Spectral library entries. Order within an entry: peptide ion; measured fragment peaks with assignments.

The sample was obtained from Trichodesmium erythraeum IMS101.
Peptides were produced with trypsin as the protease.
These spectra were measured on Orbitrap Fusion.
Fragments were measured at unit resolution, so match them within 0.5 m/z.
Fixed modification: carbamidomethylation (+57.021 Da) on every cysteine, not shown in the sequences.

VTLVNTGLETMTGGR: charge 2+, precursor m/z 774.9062
[
	129.01 | 178
	183.03 | 210 = b2-H2O+
	185.05 | 223
	187.08 | 363
	201.02 | 246 = b2+
	215.03 | 209 = y2-NH3+
	271.98 | 175 = y3-NH3+
	286.13 | 474 = a3+
	287.08 | 176
	296.14 | 624 = b3-H2O+
	297.08 | 187
	354.08 | 198
	399.12 | 213
	451.31 | 192
	521.21 | 176 = y5+
	534.73 | 186
	590.31 | 303
	622.28 | 297 = y6+
	659.17 | 206
	663.23 | 343
	668.72 | 401
	725.37 | 178 = y14++
	729.34 | 912
	735.16 | 173
	750.02 | 304
	751.24 | 418 = y7+
	762.90 | 205
	766.63 | 205 = precursor-NH3++
	768.61 | 237
	800.08 | 298
	921.34 | 491 = y9+
	922.33 | 265 = y9+ M+1
	929.00 | 179
	1022.36 | 332 = y10+
	1049.04 | 171
	1107.05 | 190
	1119.37 | 480
	1136.44 | 999 = y11+
	1137.46 | 353 = y11+ M+1
	1235.52 | 292 = y12+
]
Confidence in the match: almost certain, 99%

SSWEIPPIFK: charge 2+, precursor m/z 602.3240
[
	129.09 | 79 = y1-H2O+
	130.17 | 244
	147.06 | 176 = y1+
	159.04 | 999 = Imm-W
	160.05 | 81
	169.99 | 108
	175.05 | 89 = b2+
	183.09 | 111
	187.04 | 131
	211.12 | 140
	243.09 | 69
	256.04 | 75
	274.02 | 118
	280.19 | 93
	288.09 | 113
	294.11 | 132 = y2+
	295.14 | 97
	297.16 | 69
	299.03 | 181
	308.06 | 251
	316.07 | 365
	343.08 | 389 = b3-H2O+
	361.12 | 171 = b3+
	413.13 | 71 = y7-H2O++
	427.17 | 90
	428.15 | 85
	455.14 | 184
	456.10 | 87
	472.10 | 151 = b4-H2O+
	473.16 | 334
	474.15 | 97
	490.09 | 108 = b4+
	504.21 | 390 = y4+
	583.29 | 260 = y5-H2O+
	584.34 | 85 = y5-H2O+ M+1
	714.37 | 464 = y6+
	715.36 | 144 = y6+ M+1
	825.29 | 96
	843.37 | 305 = y7+
	844.36 | 173 = y7+ M+1
]
Confidence in the match: almost certain, 99%

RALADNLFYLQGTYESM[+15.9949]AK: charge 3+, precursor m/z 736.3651
[
	129.12 | 225 = a1+ or y1-H2O+
	136.02 | 672 = Imm-Y
	199.05 | 225
	201.07 | 188 = y2-NH3+
	215.09 | 218
	216.07 | 298
	243.99 | 183
	397.11 | 196
	452.16 | 253 = y4+
	527.21 | 437 = b5+
	567.03 | 191
	583.06 | 271
	611.61 | 282
	629.49 | 208
	641.24 | 627 = b6+
	641.91 | 226
	642.32 | 276
	671.98 | 298
	712.77 | 220
	726.32 | 373 = a7+ or y6-H2O+
	731.27 | 242
	744.25 | 223 = y6+
	754.38 | 999 = b7+
	755.21 | 453 = b7+ M+1
	838.27 | 413
	839.30 | 368
	850.31 | 185
	873.47 | 391 = a8+
	886.44 | 195
	901.39 | 566 = b8+
	902.35 | 773 = y8+
	903.34 | 365 = y8+ M+1
	950.27 | 209
	1014.39 | 208
	1036.46 | 380
	1064.41 | 382 = b9+
	1065.37 | 238 = b9+ M+1
	1066.48 | 196
	1150.39 | 271
	1177.57 | 261 = b10+
]
Confidence in the match: almost certain, 99%

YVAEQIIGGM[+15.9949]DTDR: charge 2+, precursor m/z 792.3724
[
	136.05 | 389
	175.05 | 233 = y1+
	201.02 | 296
	235.08 | 819 = a2+
	258.02 | 157
	263.08 | 461 = b2+
	329.08 | 379
	334.12 | 219 = b3+
	391.12 | 227 = y3+
	463.20 | 182 = b4+
	591.23 | 185 = b5+
	606.40 | 150
	610.16 | 172
	669.60 | 144
	687.41 | 295 = b6-NH3+
	703.23 | 837
	704.33 | 262 = b6+
	710.22 | 201 = y6+
	711.26 | 154
	714.52 | 177
	728.33 | 819
	728.69 | 155
	767.22 | 999 = y7+
	768.25 | 195 = y7+ M+1
	768.74 | 149
	816.25 | 887
	817.32 | 475
	819.83 | 210
	873.81 | 144
	880.26 | 647 = y8+
	881.36 | 200 = y8+ M+1
	929.39 | 592
	930.34 | 210
	993.43 | 292 = y9+
	1057.42 | 276
	1058.35 | 176
	1121.38 | 166 = y10+
	1186.36 | 209
	1257.52 | 432
	1258.55 | 186
]
Confidence in the match: almost certain, 99%

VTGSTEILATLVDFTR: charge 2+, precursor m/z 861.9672
[
	173.08 | 92 = a2+
	175.09 | 102 = y1+
	201.02 | 74 = b2+
	228.10 | 68
	231.09 | 62
	240.06 | 97 = b3-H2O+
	327.05 | 57 = b4-H2O+
	339.06 | 66
	357.10 | 69
	410.12 | 56
	423.15 | 367 = y3+
	424.15 | 90 = y3+ M+1
	440.06 | 102
	458.08 | 130
	476.07 | 65
	521.12 | 71 = y4-NH3+
	530.17 | 56
	538.17 | 186 = y4+
	539.17 | 87 = y4+ M+1
	553.18 | 58
	557.16 | 76 = b6-H2O+
	571.21 | 68
	575.17 | 76 = b6+
	589.17 | 72
	637.27 | 132 = y5+
	750.28 | 190 = y6+
	851.36 | 480 = y7+
	852.34 | 154 = y7+ M+1
	904.37 | 73 = y8-H2O+
	922.42 | 774 = y8+
	923.38 | 311 = y8+ M+1
	1035.47 | 999 = y9+
	1036.47 | 444 = y9+ M+1
	1148.51 | 430 = y10+
	1149.54 | 221 = y10+ M+1
	1277.56 | 174 = y11+
	1278.58 | 128 = y11+ M+1
	1378.65 | 137 = y12+
	1379.59 | 90 = y12+ M+1
	1522.62 | 96 = y14+
]
Confidence in the match: almost certain, 99%